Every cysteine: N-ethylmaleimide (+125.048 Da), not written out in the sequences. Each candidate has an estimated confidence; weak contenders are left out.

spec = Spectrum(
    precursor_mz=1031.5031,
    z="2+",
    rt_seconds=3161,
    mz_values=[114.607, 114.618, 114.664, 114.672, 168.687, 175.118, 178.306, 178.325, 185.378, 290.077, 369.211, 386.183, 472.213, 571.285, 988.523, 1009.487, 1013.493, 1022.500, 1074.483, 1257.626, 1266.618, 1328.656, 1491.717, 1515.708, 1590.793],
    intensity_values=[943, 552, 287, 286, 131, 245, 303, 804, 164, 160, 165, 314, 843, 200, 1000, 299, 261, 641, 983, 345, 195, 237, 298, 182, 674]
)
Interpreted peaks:
m/z 175.118: y_1
m/z 386.183: y_3-NH3
m/z 472.213: b_4
m/z 571.285: b_5
m/z 988.523: y_9
m/z 1022.500: parent-H2O²⁺
m/z 1074.483: b_10
m/z 1257.626: y_12
m/z 1328.656: y_13
m/z 1491.717: y_14
m/z 1590.793: y_15
Peptide call: AREDVYAGPDNAISVTPMR
Confidence: good
Not ruled out: none close
Modified residues: none
Molecular formula: C87H140N26O30S
Monoisotopic mass: 2060.9949 Da
Precursor mass error: -1.6 ppm
Explained intensity: 55%
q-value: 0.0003
Observed mass: 2060.992 Da
Order taken from the database: A1-D4, G8-D10, N11-M18

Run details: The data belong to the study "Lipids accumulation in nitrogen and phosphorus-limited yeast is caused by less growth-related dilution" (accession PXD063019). Species listed for the study: Yarrowia lipolytica and Rhodotorula toruloides. Recorded for this sample: strain: IFO0880; material: cells; method: label-free data-dependent acquisition, Orbitrap Fusion Lumos. Peptides were produced with trypsin as the protease. The technique used to fragment the peptides was HCD.